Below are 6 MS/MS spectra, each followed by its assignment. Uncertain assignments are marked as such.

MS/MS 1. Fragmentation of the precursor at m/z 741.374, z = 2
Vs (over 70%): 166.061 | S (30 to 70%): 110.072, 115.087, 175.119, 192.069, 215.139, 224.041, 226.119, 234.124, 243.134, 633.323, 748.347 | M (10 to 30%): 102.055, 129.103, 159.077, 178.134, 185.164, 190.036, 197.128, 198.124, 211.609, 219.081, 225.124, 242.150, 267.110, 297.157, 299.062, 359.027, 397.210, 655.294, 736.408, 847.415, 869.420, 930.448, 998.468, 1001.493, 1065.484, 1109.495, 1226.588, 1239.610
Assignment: EILQETIE[Methyl]DSYK (0.25); alternatively EILQETIED[Methyl]SYK (0.15)
Too few site-determining ions to place the modification firmly.
Precursor neutral mass: 1480.733 Da
Assigned peaks for the first candidate:
ion	m/z
a1	102.055
y1-H2O	129.103
a2	215.139
b2-H2O	225.124
b2	243.134
y3	397.210
y5	655.294
y7	869.420
y8	998.468
y9-NH3	1109.495
y10	1239.610

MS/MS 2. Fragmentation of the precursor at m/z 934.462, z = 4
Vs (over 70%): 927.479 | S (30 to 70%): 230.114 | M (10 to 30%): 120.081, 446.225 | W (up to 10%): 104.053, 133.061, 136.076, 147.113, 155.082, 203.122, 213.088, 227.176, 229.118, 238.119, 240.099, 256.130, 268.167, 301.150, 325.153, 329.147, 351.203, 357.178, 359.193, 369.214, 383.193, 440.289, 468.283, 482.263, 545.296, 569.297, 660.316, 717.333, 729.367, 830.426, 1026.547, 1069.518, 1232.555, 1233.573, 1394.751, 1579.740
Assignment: no peptide assigned
Precursor neutral mass: 3733.819 Da

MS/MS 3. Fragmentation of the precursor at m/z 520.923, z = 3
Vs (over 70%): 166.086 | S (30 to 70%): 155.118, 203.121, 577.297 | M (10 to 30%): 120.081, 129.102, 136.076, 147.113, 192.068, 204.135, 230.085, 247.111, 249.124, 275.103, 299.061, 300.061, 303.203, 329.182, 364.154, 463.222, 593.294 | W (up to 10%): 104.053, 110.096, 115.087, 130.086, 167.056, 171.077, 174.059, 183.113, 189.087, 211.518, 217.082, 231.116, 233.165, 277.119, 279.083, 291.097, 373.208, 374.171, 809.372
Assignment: no peptide assigned
Precursor neutral mass: 1559.747 Da

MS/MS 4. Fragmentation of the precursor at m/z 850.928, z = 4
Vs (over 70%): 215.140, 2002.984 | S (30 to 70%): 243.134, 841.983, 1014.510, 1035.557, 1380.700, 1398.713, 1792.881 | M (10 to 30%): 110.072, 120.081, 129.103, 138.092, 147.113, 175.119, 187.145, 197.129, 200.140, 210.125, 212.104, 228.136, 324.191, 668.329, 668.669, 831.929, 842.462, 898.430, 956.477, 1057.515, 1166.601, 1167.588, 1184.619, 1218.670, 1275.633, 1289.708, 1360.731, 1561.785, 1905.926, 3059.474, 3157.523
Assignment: ELVTLRLEDDVDPNETTGQHLKPAEFYE[Methyl]K (0.15); alternatively ELVTLRLEDDVDPNETTGQHLKPAE[Methyl]FYEK (0.15)
Too few site-determining ions to place the modification firmly.
Precursor neutral mass: 3399.683 Da
Assigned peaks for the first candidate:
ion	m/z
immonium H	110.072
immonium F	120.081
y1-H2O	129.103
y1	147.113
int PN	212.104
a2	215.140
b2	243.134
b3-H2O	324.191
y17+++	668.329
y17+++ M+1	668.669
y14++	831.929
b10-H2O	1166.601
b10-NH3	1167.588
b10	1184.619
b12-H2O	1380.700
b12	1398.713
y13	1561.785
y16	1905.926
y17	2002.984
y26	3059.474

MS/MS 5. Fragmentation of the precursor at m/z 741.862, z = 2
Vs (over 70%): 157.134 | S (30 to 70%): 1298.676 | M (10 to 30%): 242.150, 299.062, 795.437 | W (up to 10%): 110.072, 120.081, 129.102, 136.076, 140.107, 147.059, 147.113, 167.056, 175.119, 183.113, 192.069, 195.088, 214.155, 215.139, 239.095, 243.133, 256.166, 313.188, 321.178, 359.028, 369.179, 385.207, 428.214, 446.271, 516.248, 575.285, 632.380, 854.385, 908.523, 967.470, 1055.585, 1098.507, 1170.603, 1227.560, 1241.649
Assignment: AAIEMLENE[Methyl]FSSK (0.20); alternatively AAIEMLE[Methyl]NEFSSK (0.20)
Too few site-determining ions to place the modification firmly.
Precursor neutral mass: 1481.709 Da
Assigned peaks for the first candidate:
ion	m/z
immonium F	120.081
y1-H2O	129.102
y1	147.113
b3	256.166
y3	321.178
b4	385.207
b5	516.248
y7	854.385
y8	967.470
y9	1098.507
y10	1227.560

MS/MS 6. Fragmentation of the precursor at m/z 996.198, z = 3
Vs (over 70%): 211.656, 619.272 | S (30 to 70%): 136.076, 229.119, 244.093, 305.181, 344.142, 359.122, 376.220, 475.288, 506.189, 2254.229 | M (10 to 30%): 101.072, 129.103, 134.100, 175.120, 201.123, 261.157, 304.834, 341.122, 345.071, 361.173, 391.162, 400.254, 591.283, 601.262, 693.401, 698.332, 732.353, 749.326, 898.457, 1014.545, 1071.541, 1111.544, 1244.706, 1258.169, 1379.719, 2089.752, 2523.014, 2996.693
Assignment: IDDQFIINPTVDQLEKSDINLVVAGTK with an M+1 precursor (0.55); alternatively IDDQFIINPTVDQ[Deamidated]LEKSDINLVVAGTK (0.25); alternatively IDDQFIINPTVDQLEKSDIN[Deamidated]LVVAGTK (0.05)
The extra dalton could be deamidation or an isotope peak.
Protein match: Polyribonucleotide nucleotidyltransferase (pnp, P50849)
Organism: Bacillus subtilis
Precursor neutral mass: 2985.572 Da (M+1 peak)
Assigned peaks for the first candidate:
ion	m/z
immonium Q	101.072
y1-H2O	129.103
a2	201.123
b2	229.119
y3	305.181
b3	344.142
int DDQ	359.122
y4	376.220
int DQF	391.162
y5	475.288
int DDQF	506.189
b5-H2O	601.262
b5	619.272
b6	732.353
y12	1244.706
y21	2254.229

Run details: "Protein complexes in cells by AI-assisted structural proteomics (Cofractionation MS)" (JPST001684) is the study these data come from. Source organism: Bacillus subtilis subsp. subtilis str. 168. Protease used: trypsin. Acquired on Q Exactive.